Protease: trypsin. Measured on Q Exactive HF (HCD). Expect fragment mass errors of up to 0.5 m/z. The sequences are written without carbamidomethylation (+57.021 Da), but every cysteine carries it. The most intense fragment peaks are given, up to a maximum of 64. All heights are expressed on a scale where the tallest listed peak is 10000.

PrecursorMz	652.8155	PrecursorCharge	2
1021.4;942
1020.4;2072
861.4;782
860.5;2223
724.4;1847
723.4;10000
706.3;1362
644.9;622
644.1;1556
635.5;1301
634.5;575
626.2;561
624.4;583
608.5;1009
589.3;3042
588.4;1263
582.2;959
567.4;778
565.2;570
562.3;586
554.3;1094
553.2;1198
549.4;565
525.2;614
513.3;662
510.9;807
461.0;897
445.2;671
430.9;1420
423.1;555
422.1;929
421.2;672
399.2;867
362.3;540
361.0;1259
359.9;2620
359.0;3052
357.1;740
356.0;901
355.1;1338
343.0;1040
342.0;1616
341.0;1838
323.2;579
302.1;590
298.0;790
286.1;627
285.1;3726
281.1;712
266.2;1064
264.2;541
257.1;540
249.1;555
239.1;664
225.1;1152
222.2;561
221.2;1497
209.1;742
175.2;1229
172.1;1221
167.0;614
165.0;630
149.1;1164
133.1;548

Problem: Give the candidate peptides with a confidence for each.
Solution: NGLCHPLNHSR (near certain, 99%)

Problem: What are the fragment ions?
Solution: 172.1 -> b2, 175.2 -> y1, 257.1 -> a3, 285.1 -> b3, 362.3 -> y6(2+), 399.2 -> y3, 430.9 -> y7(2+), 445.2 -> b4, 510.9 -> y8(2+), 513.3 -> y4, 565.2 -> b5-17, 567.4 -> y9(2+), 582.2 -> b5, 644.1 -> precursor-18(2+), 723.4 -> y6, 724.4 -> y6 isotope, 860.5 -> y7, 861.4 -> y7 isotope, 1020.4 -> y8, 1021.4 -> y8 isotope

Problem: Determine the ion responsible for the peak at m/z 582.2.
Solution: You are looking at b5 at m/z 582.2, which corresponds to the first 5 residues (NGLCH), charge 1+.